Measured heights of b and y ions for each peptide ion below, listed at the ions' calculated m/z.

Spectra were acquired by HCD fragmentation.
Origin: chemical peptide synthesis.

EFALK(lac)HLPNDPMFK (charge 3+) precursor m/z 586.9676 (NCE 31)
BEGIN PEAKS
147.11 | 20 y1
261.64 | 6 y4(2+)
277.12 | 11 b2
294.18 | 35 y2
319.15 | 1 y5(2+)
348.16 | 4 b3
376.18 | 9 y6(2+)
399.71 | 1 b6(2+)
424.70 | 14 y7(2+)
522.27 | 100 y4
549.77 | 11 y9(2+)
637.30 | 6 y5
649.83 | 22 y10(2+)
706.37 | 10 y11(2+)
741.89 | 14 y12(2+)
751.34 | 7 y6
798.41 | 1 b6
815.43 | 2 y13(2+)
848.40 | 61 y7
911.50 | 1 b7
961.48 | 25 y8
1098.54 | 11 y9
1237.62 | 1 b10
1298.66 | 1 y10
END PEAKS

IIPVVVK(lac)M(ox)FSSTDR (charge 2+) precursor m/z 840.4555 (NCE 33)
BEGIN PEAKS
175.12 | 97 y1
227.18 | 33 b2
290.15 | 13 y2
324.23 | 8 b3
391.19 | 9 y3
478.23 | 22 y4
530.24 | 19 y8(2+)
558.33 | 27 b9(2+)
565.26 | 40 y5
629.31 | 7 y10(2+)
695.89 | 22 b12(2+)
712.33 | 50 y6
727.37 | 59 y12(2+)
859.36 | 60 y7
1059.48 | 91 y8
1158.55 | 95 y9
1257.61 | 100 y10
1356.68 | 16 y11
1390.77 | 69 b12
1453.74 | 63 y12
END PEAKS

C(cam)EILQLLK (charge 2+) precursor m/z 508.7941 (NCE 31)
BEGIN PEAKS
147.11 | 63 y1
260.20 | 31 y2
290.08 | 100 b2
307.72 | 2 y5(2+)
364.26 | 1 y6(2+)
373.28 | 23 y3
403.16 | 35 b3
501.34 | 28 y4
516.25 | 13 b4
614.42 | 78 y5
644.31 | 20 b5
727.51 | 96 y6
757.39 | 6 b6
856.55 | 14 y7
870.48 | 1 b7
END PEAKS

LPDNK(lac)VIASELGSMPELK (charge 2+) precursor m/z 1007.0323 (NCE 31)
BEGIN PEAKS
147.11 | 21 y1
211.14 | 23 b2
260.20 | 23 y2
326.17 | 11 b3
440.21 | 33 b4
486.29 | 100 y4
581.29 | 4 y11(2+)
617.33 | 12 y5
640.33 | 46 b5
655.35 | 6 b12(2+)
698.87 | 3 b13(2+)
704.36 | 20 y6
739.40 | 62 b6
761.39 | 25 y7
764.39 | 1 b14(2+)
852.48 | 25 b7
874.47 | 21 y8
877.44 | 2 b16(2+)
923.52 | 22 b8
950.49 | 30 y17(2+)
1003.51 | 18 y9
1090.54 | 41 y10
1139.59 | 10 b10
1161.58 | 59 y11
1252.68 | 3 b11
1274.67 | 66 y12
1309.70 | 2 b12
1373.73 | 57 y13
1527.77 | 4 b14
1573.85 | 9 y14
1687.89 | 4 y15
1753.87 | 4 b16
1802.92 | 8 y16
1899.97 | 2 y17
END PEAKS

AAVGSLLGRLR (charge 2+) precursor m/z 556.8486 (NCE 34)
BEGIN PEAKS
143.08 | 83 b2
175.12 | 31 y1
242.15 | 1 b3
288.20 | 10 y2
299.17 | 2 b4
386.20 | 4 b5
499.29 | 4 b6
612.37 | 3 b7
970.62 | 100 y9
END PEAKS

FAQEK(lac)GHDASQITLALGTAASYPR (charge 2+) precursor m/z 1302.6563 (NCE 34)
BEGIN PEAKS
175.12 | 57 y1
272.17 | 38 y2
347.17 | 38 b3
522.27 | 23 y4
593.30 | 24 y5
664.34 | 23 y6
765.39 | 19 y7
822.41 | 100 y8
870.41 | 20 b7
935.49 | 63 y9
936.48 | 47 y18(2+)
964.99 | 21 y19(2+)
985.44 | 70 b8
1006.53 | 91 y10
1056.47 | 48 b9
1119.62 | 41 y11
1143.51 | 21 b10
1220.66 | 98 y12
1271.57 | 38 b11
1333.75 | 63 y13
1384.65 | 21 b12
1461.81 | 37 y14
1548.84 | 49 y15
1598.78 | 26 b14
1619.88 | 57 y16
1734.90 | 42 y17
1928.98 | 34 y19
END PEAKS

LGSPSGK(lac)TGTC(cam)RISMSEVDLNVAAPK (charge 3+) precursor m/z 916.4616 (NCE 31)
BEGIN PEAKS
147.11 | 9 y1
158.10 | 1 y3(2+)
171.11 | 8 b2
244.17 | 7 y2
258.14 | 4 b3
355.20 | 3 b4
400.71 | 1 b8(2+)
442.23 | 3 b5
499.25 | 2 b6
528.29 | 2 y10(2+)
599.35 | 6 y6
699.37 | 6 b7
712.44 | 1 y7
737.38 | 4 y14(2+)
800.41 | 15 b8
815.44 | 1 y15(2+)
846.91 | 1 b16(2+)
857.44 | 1 b9
895.45 | 1 y16(2+)
926.53 | 1 y9
945.97 | 100 y17(2+)
960.96 | 1 b18(2+)
1025.01 | 1 y19(2+)
1055.57 | 3 y10
1197.09 | 1 y22(2+)
1245.62 | 1 y23(2+)
1252.61 | 1 b24(2+)
1274.62 | 2 b12
1605.77 | 1 b15
END PEAKS

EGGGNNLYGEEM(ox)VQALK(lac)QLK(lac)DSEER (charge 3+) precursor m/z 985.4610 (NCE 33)
BEGIN PEAKS
175.12 | 66 y1
244.09 | 13 b3
301.11 | 37 b4
304.16 | 25 y2
318.14 | 33 y5(2+)
520.24 | 63 y4
635.26 | 72 y5
835.38 | 81 y6
948.46 | 80 y7
1076.52 | 96 y8
1160.56 | 27 b20(2+)
1261.59 | 24 b22(2+)
1276.64 | 100 y9
1389.72 | 57 y10
1460.76 | 63 y11
END PEAKS